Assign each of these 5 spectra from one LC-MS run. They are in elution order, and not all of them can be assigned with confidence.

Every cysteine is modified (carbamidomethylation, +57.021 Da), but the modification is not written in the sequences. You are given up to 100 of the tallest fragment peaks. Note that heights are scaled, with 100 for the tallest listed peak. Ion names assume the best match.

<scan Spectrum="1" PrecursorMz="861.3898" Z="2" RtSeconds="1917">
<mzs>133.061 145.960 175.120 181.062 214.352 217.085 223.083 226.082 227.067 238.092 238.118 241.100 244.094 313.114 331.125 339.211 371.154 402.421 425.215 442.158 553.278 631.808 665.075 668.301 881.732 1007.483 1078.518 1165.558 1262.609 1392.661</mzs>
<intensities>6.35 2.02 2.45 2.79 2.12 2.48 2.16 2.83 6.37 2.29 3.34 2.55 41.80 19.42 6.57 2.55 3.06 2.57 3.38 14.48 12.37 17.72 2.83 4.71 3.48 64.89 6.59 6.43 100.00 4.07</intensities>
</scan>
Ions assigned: 175.12 (y1), 226.08 (b2-H2O), 227.07 (b2-NH3), 244.09 (b2), 313.11 (b3-H2O), 331.13 (b3), 425.22 (y3), 442.16 (b4-H2O), 553.28 (y4), 631.81 (y11^2), 668.30 (y5), 1007.48 (y8), 1078.52 (y9), 1165.56 (y10), 1262.61 (y11)
Rank 1: DQSQ[Deamidated]PSAPLEDQSYR
P(correct): 0.99

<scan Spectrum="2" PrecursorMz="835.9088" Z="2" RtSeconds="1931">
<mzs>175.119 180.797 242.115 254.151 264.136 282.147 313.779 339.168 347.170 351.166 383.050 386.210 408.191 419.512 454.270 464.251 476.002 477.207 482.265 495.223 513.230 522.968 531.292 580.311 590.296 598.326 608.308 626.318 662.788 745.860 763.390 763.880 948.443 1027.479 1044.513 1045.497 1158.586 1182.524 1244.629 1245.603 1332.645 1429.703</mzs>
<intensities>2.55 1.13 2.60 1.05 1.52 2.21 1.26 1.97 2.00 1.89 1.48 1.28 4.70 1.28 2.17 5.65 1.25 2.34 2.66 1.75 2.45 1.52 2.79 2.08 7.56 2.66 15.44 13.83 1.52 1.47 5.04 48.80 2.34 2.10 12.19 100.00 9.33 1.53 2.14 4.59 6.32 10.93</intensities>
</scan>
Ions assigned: 175.12 (y1), 242.12 (b3), 264.14 (PPS-H2O internal), 282.15 (PPS internal), 339.17 (b4), 347.17 (y3), 408.19 (b5-H2O), 482.27 (PPSSI internal), 495.22 (b6-H2O), 513.23 (b6), 531.29 (y5), 598.33 (a7), 608.31 (b7-H2O), 626.32 (b7), 763.88 (y15^2), 948.44 (y9), 1027.48 (y10-H2O), 1045.50 (y10), 1158.59 (y11), 1245.60 (y12), 1332.65 (y13), 1429.70 (y14)
Rank 1: SGPPSSIPSNSQ[Deamidated]ALGDR
P(correct): 0.50
Could also be: SGPPSSIPSN[Deamidated]SQALGDR, 0.50

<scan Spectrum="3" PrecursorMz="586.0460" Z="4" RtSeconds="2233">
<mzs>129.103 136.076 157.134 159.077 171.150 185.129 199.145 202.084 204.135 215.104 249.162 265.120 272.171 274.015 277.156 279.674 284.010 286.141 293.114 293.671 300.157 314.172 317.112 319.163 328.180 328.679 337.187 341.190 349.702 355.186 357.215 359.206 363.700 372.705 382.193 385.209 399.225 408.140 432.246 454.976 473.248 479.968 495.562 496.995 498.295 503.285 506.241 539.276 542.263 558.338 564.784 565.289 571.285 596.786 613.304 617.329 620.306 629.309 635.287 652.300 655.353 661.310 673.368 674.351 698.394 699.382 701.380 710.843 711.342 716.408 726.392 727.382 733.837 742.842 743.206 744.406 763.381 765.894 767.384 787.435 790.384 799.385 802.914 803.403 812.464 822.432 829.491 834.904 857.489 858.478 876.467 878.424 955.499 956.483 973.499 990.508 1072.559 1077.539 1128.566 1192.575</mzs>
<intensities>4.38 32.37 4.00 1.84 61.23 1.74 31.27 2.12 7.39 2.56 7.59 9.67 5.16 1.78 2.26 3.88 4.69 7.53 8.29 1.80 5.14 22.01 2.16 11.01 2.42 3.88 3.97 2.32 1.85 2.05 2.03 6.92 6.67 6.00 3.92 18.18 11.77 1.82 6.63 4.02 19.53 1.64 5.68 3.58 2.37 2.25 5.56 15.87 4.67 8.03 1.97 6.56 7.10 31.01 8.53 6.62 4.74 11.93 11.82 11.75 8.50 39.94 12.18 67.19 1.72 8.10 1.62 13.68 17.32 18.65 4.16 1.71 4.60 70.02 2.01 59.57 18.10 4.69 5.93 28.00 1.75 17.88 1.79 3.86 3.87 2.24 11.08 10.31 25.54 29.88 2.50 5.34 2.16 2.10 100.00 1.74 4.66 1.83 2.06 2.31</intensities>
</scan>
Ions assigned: 136.08 (imm(Y)), 157.13 (AL-CO internal), 159.08 (SA internal), 185.13 (AL internal), 202.08 (SN internal), 249.16 (LY-CO internal), 265.12 (YE-CO internal), 272.17 (y2), 277.16 (LY internal), 293.11 (YE internal), 293.67 (b5^2), 317.11 (DSN internal), 328.18 (b6-H2O^2), 337.19 (b6^2), 359.21 (y3), 363.70 (b7-H2O^2), 372.71 (b7^2), 382.19 (y6^2), 408.14 (YED internal), 473.25 (b4), 495.56 (y12^3), 506.24 (y4), 539.28 (y9^2), 571.29 (y5-CH4SO), 596.79 (y10^2), 629.31 (y11-CH4SO^2), 635.29 (y5), 652.30 (y11-H2O^2), 655.35 (b6-H2O), 661.31 (y11^2), 673.37 (b6), 699.38 (y6-CH4SO), 710.84 (y12-CH4SO^2), 711.34 (y12-CH4SO^2 isotope), 716.41 (a7), 726.39 (b7-H2O), 727.38 (b7-NH3), 733.84 (y12-H2O^2), 742.84 (y12^2), 744.41 (b7), 763.38 (y6), 767.38 (y13-CH4SO^2), 790.38 (y13-H2O^2), 799.39 (y13^2), 812.46 (y7-CH4SO), 829.49 (a8), 834.90 (y14^2), 857.49 (b8), 876.47 (y7), 878.42 (y15^2), 990.51 (y8), 1077.54 (y9), 1128.57 (y10-CH4SO), 1192.58 (y10)
Rank 1: SRTQLSALYEDSNIKEM[Oxidation]SPR
P(correct): 0.99

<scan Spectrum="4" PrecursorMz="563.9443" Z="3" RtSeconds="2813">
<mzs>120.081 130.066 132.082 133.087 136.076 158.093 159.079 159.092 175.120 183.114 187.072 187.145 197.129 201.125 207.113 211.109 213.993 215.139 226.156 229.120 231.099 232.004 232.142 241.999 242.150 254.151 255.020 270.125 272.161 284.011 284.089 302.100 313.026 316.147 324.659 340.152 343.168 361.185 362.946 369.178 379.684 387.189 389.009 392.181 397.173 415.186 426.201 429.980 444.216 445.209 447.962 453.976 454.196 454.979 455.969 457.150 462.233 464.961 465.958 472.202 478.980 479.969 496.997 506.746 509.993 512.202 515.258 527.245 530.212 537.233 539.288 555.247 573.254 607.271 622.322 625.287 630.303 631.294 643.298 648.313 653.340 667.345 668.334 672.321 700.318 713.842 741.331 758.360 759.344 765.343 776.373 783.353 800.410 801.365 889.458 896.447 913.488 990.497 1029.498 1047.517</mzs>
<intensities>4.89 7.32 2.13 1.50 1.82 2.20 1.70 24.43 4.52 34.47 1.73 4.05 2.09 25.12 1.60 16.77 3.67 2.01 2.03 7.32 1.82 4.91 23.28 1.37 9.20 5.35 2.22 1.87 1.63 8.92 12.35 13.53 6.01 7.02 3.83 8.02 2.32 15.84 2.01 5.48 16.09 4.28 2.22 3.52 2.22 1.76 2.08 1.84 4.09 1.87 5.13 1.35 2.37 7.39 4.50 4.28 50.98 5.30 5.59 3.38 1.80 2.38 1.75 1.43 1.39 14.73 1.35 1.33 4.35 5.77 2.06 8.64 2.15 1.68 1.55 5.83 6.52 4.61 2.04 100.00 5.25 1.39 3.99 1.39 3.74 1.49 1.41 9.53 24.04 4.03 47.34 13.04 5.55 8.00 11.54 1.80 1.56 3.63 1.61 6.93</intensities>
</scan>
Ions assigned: 158.09 (y1-NH3), 159.08 (GT internal), 159.09 (imm(W)), 175.12 (y1), 187.07 (EG internal), 187.15 (TL-CO internal), 197.13 (TL-H2O internal), 201.13 (a2), 211.11 (b2-H2O), 215.14 (TL internal), 229.12 (b2), 231.10 (TE internal), 232.14 (y2), 242.15 (LQ internal), 254.15 (LGT-H2O internal), 272.16 (LGT internal), 284.09 (EGD-H2O internal), 302.10 (EGD internal), 316.15 (y5-NH3^2), 324.66 (y5^2), 340.15 (b3-H2O), 361.19 (y3), 379.68 (y6-H2O^2), 387.19 (a4), 397.17 (b4-H2O), 415.19 (b4), 445.21 (y4-NH3), 462.23 (y4), 512.20 (b5-H2O), 515.26 (y9-H2O^2), 530.21 (b5), 625.29 (b6-H2O), 630.30 (y5-H2O), 643.30 (b6), 648.31 (y5), 672.32 (a7), 700.32 (b7), 758.36 (y6-H2O), 759.34 (y6-NH3), 776.37 (y6), 783.35 (b8-H2O), 801.37 (b8), 889.46 (y7), 896.45 (b9-H2O), 990.50 (y8), 1047.52 (y9)
Rank 1: EVEGDLGTLQWTEGR
P(correct): 0.99

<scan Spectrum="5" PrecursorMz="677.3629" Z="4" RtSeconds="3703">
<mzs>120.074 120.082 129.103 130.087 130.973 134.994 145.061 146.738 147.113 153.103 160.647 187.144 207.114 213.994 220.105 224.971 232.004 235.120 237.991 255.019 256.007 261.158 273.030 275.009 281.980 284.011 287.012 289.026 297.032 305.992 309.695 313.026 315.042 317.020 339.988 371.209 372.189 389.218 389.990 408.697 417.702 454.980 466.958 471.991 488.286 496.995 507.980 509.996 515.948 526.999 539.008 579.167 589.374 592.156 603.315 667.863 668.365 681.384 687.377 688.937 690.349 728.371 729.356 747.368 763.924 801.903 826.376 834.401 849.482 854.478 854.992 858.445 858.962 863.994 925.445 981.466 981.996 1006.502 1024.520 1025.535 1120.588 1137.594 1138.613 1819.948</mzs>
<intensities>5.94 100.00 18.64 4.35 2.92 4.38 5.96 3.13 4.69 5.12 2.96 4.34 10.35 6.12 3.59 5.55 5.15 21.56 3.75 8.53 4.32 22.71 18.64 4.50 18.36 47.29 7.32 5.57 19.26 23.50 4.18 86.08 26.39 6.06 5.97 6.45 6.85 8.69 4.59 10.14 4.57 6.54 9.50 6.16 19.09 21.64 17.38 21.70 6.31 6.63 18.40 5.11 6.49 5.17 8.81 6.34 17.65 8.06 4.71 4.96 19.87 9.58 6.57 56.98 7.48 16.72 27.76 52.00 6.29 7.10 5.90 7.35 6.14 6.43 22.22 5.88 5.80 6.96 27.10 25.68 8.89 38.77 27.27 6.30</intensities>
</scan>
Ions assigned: 120.08 (imm(F)), 129.10 (y1-H2O), 130.09 (y1-NH3), 145.06 (SG internal), 147.11 (y1), 235.12 (b2), 261.16 (y2), 371.21 (y3-H2O), 372.19 (y3-NH3), 389.22 (y3), 408.70 (y8-H2O^2), 417.70 (y8^2), 488.29 (y4), 603.32 (y5), 681.38 (b12-NH3^2), 690.35 (y6), 729.36 (y7-H2O), 747.37 (y7), 826.38 (b7), 834.40 (y8), 854.48 (b15-H2O^2), 925.45 (b8), 981.47 (y9), 1006.50 (b9-H2O), 1024.52 (b9), 1137.59 (b10)
Rank 1: HPLFSEDVVLKLFLSFSGSDVQNK
P(correct): 0.99

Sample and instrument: Sample origin: Homo sapiens. Proteolysis: trypsin. Tandem mass spectra were obtained by HCD.